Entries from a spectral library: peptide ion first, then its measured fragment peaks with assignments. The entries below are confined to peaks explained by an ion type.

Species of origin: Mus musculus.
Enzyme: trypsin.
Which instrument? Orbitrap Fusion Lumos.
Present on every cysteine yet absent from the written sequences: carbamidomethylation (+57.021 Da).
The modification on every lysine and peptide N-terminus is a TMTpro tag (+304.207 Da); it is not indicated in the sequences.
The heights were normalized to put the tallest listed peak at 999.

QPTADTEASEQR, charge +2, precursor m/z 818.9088
    (158.092) 84 <y1-NH3>
    (171.112) 40 <PT-CO internal>
    (175.118) 298 <y1>
    (181.097) 56 <PT-H2O internal>
    (199.107) 44 <PT internal>
    (217.081) 42 <DT internal>
    (231.097) 42 <TE internal>
    (285.166) 40 <y2-H2O>
    (286.150) 136 <y2-NH3>
    (302.134) 38 <TEA internal>
    (303.177) 548 <y2>
    (305.214) 214 <whole tag>
    (385.171) 185 <PTAD internal>
    (405.277) 423 <a1>
    (432.220) 36 <y3>
    (433.272) 910 <b1>
    (468.208) 47 <y8²⁺>
    (486.219) 42 <PTADT internal>
    (519.252) 94 <y4>
    (573.261) 43 <y5-NH3>
    (590.289) 413 <y5>
    (615.262) 80 <PTADTE internal>
    (631.373) 61 <b3>
    (702.410) 52 <b4>
    (719.331) 70 <y6>
    (802.368) 70 <y7-H2O>
    (918.379) 56 <y8-NH3>
    (935.406) 95 <y8>
    (1006.442) 113 <y9>
    (1047.528) 54 <b7>
    (1107.491) 128 <y10>
    (1186.531) 79 <y11-H2O>
    (1187.517) 80 <y11-NH3>
    (1204.542) 999 <y11>
    (1636.808) 474 <p>
Certainty: 99%

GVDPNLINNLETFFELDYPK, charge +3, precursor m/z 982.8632
    (120.080) 164 <immonium F>
    (136.075) 81 <immonium Y>
    (200.139) 33 <NL-CO internal>
    (201.123) 24 <LD-CO internal>
    (212.102) 84 <PN internal>
    (213.086) 43 <DP internal>
    (225.123) 22 <LE-H2O internal>
    (228.134) 64 <NL internal>
    (229.093) 71 <NN internal>
    (229.118) 34 <LD internal>
    (243.133) 34 <LE internal>
    (249.123) 88 <TF internal>
    (267.149) 48 <FF-CO internal>
    (274.689) 40 <y2²⁺>
    (277.118) 88 <FE internal>
    (295.144) 24 <FF internal>
    (305.214) 113 <whole tag>
    (312.155) 36 <VDP internal>
    (325.186) 29 <PNL internal>
    (342.177) 108 <INN internal>
    (362.235) 46 <b1>
    (433.309) 25 <a2>
    (451.319) 315 <y1>
    (461.304) 129 <b2>
    (505.230) 29 <FELD internal>
    (548.372) 999 <y2>
    (576.330) 945 <b3>
    (673.382) 45 <b4>
    (711.435) 231 <y3>
    (723.378) 40 <y9-H2O²⁺>
    (787.426) 760 <b5>
    (826.462) 98 <y4>
    (872.515) 136 <a6>
    (900.509) 735 <b6>
    (939.547) 54 <y5>
    (1013.594) 315 <b7>
    (1127.637) 86 <b8>
    (1215.659) 26 <y7>
    (1224.653) 79 <b9-NH3>
    (1241.679) 194 <b9>
    (1354.764) 171 <b10>
Certainty: 99%

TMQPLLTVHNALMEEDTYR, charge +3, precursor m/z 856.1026
    (110.071) 703 <immonium H>
    (136.076) 626 <immonium Y>
    (158.092) 211 <y1-NH3>
    (175.119) 806 <y1>
    (305.214) 558 <whole tag>
    (406.262) 497 <b1>
    (439.230) 343 <y3>
    (537.303) 293 <b2>
    (665.362) 999 <b3>
    (875.499) 231 <b5>
    (1127.503) 200 <y9>
    (1241.547) 339 <y10>
    (1378.603) 168 <y11>
    (1578.730) 196 <y13>
Certainty: 99%

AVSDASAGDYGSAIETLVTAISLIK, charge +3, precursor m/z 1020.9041
    (136.075) 227 <immonium Y>
    (216.097) 67 <SAG internal>
    (244.092) 242 <AGD internal>
    (305.214) 147 <whole tag>
    (376.251) 206 <b1>
    (451.320) 771 <y1>
    (475.319) 181 <b2>
    (562.351) 80 <b3>
    (564.403) 531 <y2>
    (677.487) 193 <y3>
    (748.415) 453 <b5>
    (764.519) 408 <y4>
    (817.437) 135 <b6-H2O>
    (835.448) 337 <b6>
    (877.604) 207 <y5>
    (888.473) 321 <b7-H2O>
    (906.484) 290 <b7>
    (948.641) 107 <y6>
    (1049.687) 143 <y7>
    (1078.532) 999 <b9>
    (1223.585) 94 <b10-H2O>
    (1241.595) 376 <b10>
    (1280.608) 91 <b11-H2O>
    (1298.617) 350 <b11>
    (1367.638) 226 <b12-H2O>
    (1385.649) 185 <b12>
    (1438.676) 374 <b13-H2O>
    (1456.686) 248 <b13>
Certainty: 99%